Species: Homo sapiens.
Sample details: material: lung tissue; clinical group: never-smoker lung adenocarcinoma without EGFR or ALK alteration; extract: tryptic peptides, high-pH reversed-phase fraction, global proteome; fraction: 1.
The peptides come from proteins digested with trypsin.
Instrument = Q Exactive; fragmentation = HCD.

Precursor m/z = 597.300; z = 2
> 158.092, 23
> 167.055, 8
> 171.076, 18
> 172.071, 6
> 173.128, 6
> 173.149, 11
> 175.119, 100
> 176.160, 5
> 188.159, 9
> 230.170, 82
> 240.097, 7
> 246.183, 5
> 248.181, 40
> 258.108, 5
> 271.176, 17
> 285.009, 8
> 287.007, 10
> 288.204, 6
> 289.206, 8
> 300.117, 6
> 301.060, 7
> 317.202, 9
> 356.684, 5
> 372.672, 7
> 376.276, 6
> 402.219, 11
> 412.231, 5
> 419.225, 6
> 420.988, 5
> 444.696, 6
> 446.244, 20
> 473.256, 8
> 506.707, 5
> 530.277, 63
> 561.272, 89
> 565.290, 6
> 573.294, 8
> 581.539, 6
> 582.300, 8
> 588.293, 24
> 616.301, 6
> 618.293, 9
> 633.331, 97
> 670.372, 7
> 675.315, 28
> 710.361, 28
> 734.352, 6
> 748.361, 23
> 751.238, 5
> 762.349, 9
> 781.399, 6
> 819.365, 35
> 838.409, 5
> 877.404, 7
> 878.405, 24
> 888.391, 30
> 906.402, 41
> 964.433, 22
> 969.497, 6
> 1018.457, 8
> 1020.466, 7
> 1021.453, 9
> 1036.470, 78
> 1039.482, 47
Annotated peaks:
  158.092 y1-NH3
  175.119 y1
  230.170 cleaved tag
  271.176 y2-NH3
  288.204 y2
  289.206 a1
  317.202 b1
  446.244 b2
  561.272 b3
  588.293 precursor-H2O^2
  616.301 y7-NH3
  618.293 b4
  633.331 y7
  675.315 b5
  734.352 a6
  748.361 y8
  762.349 b6
  819.365 b7
  877.404 y9
  878.405 a8
  888.391 b8-H2O
  906.402 b8
Peptide call: [+229.1629]-SEN[+0.9840]GGSGSLR (confidence 99%)
PTMs: a TMT 6/10/11-plex tag on the N-terminus and deamidation on N3
Explained intensity: 56%
Backbone bonds with an ion: 9 of 9
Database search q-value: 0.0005
Protein match: F-BAR domain only protein 2 (FCHO2, Q0JRZ9)
Location: 745-754